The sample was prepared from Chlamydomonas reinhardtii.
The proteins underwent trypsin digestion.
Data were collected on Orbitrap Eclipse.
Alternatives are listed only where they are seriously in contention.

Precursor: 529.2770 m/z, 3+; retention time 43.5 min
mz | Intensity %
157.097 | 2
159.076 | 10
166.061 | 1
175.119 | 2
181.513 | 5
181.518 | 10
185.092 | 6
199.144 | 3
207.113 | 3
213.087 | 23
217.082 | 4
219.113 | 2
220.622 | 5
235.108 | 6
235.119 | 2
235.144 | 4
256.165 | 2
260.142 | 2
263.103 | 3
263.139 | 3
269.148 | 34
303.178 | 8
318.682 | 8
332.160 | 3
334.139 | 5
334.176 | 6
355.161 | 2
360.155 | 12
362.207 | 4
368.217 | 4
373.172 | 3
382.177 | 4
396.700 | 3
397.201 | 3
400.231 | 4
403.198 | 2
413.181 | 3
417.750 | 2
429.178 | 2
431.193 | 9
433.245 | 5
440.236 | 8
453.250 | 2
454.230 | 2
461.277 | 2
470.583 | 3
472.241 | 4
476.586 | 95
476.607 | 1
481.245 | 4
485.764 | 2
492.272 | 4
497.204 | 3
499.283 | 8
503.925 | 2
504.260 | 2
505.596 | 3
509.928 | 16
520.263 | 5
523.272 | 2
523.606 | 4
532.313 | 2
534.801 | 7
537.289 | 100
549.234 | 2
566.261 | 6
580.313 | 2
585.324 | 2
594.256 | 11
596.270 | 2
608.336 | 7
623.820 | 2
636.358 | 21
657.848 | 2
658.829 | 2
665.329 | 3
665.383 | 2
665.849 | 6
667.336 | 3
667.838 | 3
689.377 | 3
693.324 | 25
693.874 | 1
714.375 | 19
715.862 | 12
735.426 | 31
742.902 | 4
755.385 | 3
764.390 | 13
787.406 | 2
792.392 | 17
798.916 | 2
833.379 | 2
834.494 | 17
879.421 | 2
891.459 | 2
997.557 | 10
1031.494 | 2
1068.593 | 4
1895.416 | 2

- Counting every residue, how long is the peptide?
  15 amino acid residues.

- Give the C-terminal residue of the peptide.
  Arginine [R].

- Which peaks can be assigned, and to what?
  y5: 537.289
y13^3+: 476.586
y5^2+: 269.148
y7: 735.426
int. PDFAYV: 693.324
int. PD: 213.087
y6: 636.358
y13^2+: 714.375
y8: 834.494
int. PDF: 360.155
int. PDFAY: 594.256
y9: 997.557
b2: 159.076
int. PDFA: 431.193
y6^2+: 318.682
y9^2+: 499.283
y3: 303.178
y4: 440.236
y10^2+: 534.801
y11^2+: 608.336
int. SP: 185.092
int. AY: 235.108
y12^2+: 665.849
int. AYV: 334.176
y4^2+: 220.622
y5-NH3: 520.263
int. AYVV: 433.245
int. DFA: 334.139
prec-H2O^3+ isotope: 523.606
int. FAY: 382.177
y7^2+: 368.217
y10: 1068.593
int. YVV: 362.207
int. FAYV: 481.245
int. YV-CO: 235.144
int. YV: 263.139
y14^3+: 505.596
int. DFAY: 497.204
int. DF: 263.103
int. VV: 199.144
int. AY-CO: 207.113
int. PH: 235.119
prec-H2O^3+: 523.272
y1: 175.119
int. FA: 219.113
int. YVVV: 461.277
int. SP-CO: 157.097
y8^2+: 417.750
b8-H2O: 833.379

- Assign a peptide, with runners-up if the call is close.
  ASPDFAYVVVPHAGR
ID confidence: confident
Competing matches: nothing close
Likely co-fragmented peptide: TDVGVLPPSFEGFTHKPQR [z=4] - b2 217.082, b4 373.172, y3 400.231, b5 472.241, b6 585.324, y5 665.383